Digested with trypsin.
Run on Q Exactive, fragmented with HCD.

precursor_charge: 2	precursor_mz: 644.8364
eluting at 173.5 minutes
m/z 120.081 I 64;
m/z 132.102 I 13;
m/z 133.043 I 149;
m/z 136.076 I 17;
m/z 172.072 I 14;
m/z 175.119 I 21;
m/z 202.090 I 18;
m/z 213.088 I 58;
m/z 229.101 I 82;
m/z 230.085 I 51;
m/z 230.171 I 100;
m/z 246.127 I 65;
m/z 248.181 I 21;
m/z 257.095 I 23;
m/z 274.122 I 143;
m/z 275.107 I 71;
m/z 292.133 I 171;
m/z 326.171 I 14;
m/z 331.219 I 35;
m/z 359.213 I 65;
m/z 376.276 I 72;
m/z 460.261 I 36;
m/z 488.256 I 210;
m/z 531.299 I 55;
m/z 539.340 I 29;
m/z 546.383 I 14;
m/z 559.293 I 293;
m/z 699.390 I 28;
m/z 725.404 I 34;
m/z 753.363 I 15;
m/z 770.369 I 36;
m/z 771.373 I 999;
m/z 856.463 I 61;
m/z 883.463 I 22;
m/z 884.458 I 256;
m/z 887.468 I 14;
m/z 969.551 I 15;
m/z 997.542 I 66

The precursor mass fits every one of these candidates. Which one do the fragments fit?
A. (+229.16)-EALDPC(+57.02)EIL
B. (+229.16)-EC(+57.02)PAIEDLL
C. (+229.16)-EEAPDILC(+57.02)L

Candidate C: (+229.16)-EEAPDILC(+57.02)L. Looking at matched b and y ions, we get 2 for A, 2 for B and 8 for C.

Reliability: high, 99%
Peak annotations: 132.102 is y1; 133.043 is immonium C(cam); 213.088 is internal-PD; 230.171 is intact tag; 274.122 is y2-H2O; 292.133 is y2; 326.171 is internal-PDI; 331.219 is a1; 359.213 is b1; 460.261 is a2; 488.256 is b2; 531.299 is a3; 559.293 is b3; 753.363 is b5-H2O; 771.373 is b5; 856.463 is a6; 884.458 is b6; 969.551 is a7; 997.542 is b7